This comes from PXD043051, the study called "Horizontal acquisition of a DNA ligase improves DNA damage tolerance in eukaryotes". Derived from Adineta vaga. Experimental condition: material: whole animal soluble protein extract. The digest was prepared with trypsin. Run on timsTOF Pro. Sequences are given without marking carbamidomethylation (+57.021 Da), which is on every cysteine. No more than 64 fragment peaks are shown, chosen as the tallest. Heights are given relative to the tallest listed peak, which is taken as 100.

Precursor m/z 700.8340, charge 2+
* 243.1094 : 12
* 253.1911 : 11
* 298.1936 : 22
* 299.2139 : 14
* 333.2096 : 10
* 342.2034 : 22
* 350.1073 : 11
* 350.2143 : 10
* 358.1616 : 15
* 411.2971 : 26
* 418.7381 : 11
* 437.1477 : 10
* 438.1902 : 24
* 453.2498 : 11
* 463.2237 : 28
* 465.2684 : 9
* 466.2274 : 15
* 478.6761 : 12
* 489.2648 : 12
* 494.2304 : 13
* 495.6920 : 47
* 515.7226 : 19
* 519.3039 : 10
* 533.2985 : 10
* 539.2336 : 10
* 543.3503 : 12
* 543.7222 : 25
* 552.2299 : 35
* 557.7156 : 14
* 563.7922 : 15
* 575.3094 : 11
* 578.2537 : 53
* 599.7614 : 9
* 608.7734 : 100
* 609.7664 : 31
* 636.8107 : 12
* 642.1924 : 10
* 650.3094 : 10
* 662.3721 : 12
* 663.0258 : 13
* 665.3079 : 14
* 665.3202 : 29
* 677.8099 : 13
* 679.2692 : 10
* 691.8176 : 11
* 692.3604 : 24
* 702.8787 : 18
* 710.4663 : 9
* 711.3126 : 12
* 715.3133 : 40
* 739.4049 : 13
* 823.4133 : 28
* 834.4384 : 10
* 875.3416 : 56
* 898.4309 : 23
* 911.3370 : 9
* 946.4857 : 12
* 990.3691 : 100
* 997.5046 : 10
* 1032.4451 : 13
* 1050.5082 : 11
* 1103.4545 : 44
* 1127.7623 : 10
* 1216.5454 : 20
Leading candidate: AILIDCHDNSSR
Assignment confidence: 99%
Elemental formula: C56H93N19O21S | Share of listed intensity explained: 52% | Backbone bonds with an ion: 8 of 11 | Measured neutral mass: 1399.653 Da | Stretches of unproven order: N9-R12
Peaks accounted for:
463.2237	y(4)
578.2537	y(5)
715.3133	y(6)
358.1616	y(6)++
875.3416	y(7)
990.3691	y(8)
495.6920	y(8)++
1103.4545	y(9)
552.2299	y(9)++
1216.5454	y(10)
608.7734	y(10)++
665.3202	y(11)++
411.2971	b(4)
823.4133	b(7)
543.7222	y(9)-NH3++
599.7614	y(10)-H2O++
342.2034	int. LID